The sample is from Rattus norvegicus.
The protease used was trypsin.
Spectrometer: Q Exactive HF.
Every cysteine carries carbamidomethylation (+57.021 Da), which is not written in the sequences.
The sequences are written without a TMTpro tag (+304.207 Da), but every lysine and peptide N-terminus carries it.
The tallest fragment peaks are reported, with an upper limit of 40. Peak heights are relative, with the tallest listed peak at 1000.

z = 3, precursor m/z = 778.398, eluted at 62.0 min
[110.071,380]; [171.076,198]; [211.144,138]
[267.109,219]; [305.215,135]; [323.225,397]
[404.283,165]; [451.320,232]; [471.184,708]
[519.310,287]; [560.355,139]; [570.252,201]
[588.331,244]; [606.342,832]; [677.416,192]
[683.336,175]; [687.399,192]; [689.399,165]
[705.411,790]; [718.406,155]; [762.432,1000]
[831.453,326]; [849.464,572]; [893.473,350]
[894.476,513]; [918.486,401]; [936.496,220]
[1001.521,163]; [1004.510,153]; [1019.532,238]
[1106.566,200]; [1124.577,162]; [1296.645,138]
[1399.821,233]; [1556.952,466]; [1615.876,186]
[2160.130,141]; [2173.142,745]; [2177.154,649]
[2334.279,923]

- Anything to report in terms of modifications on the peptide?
  Yes, this peptide has deamidation on N2.

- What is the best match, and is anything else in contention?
  VN(+0.98)SVGSSTSSTQPLLVHEDA 99%

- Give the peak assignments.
  * 110.07 = imm(H)
* 211.14 = int. PL
* 267.11 = int. HE
* 305.22 = cleaved tag
* 404.28 = b1
* 471.18 = y4
* 519.31 = b2
* 560.36 = int. PLLVH
* 570.25 = y5
* 588.33 = b3-H2O
* 606.34 = b3
* 677.42 = a4
* 683.34 = y6
* 687.40 = b4-H2O
* 689.40 = int. PLLVHE
* 705.41 = b4
* 762.43 = b5
* 831.45 = b6-H2O
* 849.46 = b6
* 893.47 = y8
* 918.49 = b7-H2O
* 936.50 = b7
* 1004.51 = y9-NH3
* 1019.53 = b8-H2O
* 1106.57 = b9-H2O
* 1124.58 = b9
* 1296.65 = y12